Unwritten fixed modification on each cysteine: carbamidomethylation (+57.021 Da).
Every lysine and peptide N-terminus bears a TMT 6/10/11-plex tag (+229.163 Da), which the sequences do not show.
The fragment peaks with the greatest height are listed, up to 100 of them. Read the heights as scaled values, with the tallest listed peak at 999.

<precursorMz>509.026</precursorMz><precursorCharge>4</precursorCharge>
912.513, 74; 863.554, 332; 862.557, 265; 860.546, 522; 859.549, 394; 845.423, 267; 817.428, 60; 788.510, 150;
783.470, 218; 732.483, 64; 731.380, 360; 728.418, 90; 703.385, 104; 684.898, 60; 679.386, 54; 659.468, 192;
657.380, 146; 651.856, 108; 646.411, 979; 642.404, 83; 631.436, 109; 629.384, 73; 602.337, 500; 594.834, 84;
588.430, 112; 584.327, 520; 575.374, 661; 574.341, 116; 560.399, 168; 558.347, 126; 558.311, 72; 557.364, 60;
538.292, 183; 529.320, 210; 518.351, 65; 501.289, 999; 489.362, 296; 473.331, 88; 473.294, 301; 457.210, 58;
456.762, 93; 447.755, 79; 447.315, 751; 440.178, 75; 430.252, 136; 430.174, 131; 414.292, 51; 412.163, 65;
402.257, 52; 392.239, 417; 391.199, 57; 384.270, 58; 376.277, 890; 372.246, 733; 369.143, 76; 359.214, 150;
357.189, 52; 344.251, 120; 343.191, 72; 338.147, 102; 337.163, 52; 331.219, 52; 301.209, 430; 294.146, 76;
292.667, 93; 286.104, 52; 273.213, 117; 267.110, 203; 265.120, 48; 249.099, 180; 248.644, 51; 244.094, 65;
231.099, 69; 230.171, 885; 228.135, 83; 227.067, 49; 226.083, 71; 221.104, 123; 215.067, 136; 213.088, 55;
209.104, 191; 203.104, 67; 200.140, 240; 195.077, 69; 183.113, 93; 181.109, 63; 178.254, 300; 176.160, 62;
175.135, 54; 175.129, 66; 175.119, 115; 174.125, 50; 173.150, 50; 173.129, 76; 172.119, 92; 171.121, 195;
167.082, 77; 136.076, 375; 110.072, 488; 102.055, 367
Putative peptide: AAETENLYEHAQAK
Match confidence: 99%
PTMs: only the fixed ones | Calculated mass: 2032.0631 Da | Backbone bonds with an ion: 13 of 13 | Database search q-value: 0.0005 | Neutral mass: 2032.075 Da | Peptide ends: one end was not made by the enzyme | Order not shown by the fragments: none
Interpreted peaks: 376.277 (y1), 447.315 (y2), 575.374 (y3), 646.411 (y4), 783.470 (y5), 392.239 (y5^2+), 912.513 (y6), 456.762 (y6^2+), 538.292 (y7^2+), 594.834 (y8^2+), 651.856 (y9^2+), 301.209 (b1), 372.246 (b2), 501.289 (b3), 602.337 (b4), 731.380 (b5), 845.423 (b6), 557.364 (y3-18), 558.347 (y3-17), 629.384 (y4-17), 447.755 (y6-18^2+), 584.327 (b4-18), 273.213 (a1), 344.251 (a2), 473.294 (a3), 574.341 (a4), 703.385 (a5), 817.428 (a6), 181.109 (internal HA-28), 200.140 (internal NL-28), 203.104 (internal ET-28), 209.104 (internal HA), 213.088 (internal ET-18), 226.083 (internal EN-18), 228.135 (internal NL), 231.099 (internal ET), 244.094 (internal EN), 249.099 (internal EH-18), 267.110 (internal EH), 337.163 (internal HAQ), 338.147 (internal EHA), 391.199 (internal NLY), 412.163 (internal YEH-18), 430.174 (internal YEH), 102.055 (imm(E)), 110.072 (imm(H)), 136.076 (imm(Y)), 230.171 (cleaved tag)

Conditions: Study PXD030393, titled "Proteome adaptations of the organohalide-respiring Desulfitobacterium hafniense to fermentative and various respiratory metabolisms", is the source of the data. The sample analysed here came from Desulfitobacterium hafniense DCB-2. Recorded for this sample: strain: DCB-2; material: cells; extract: OFF-Gel peptide fraction; fraction: 03. The digesting enzyme was trypsin. Fragment spectra were generated by HCD and measured on Orbitrap Fusion Lumos.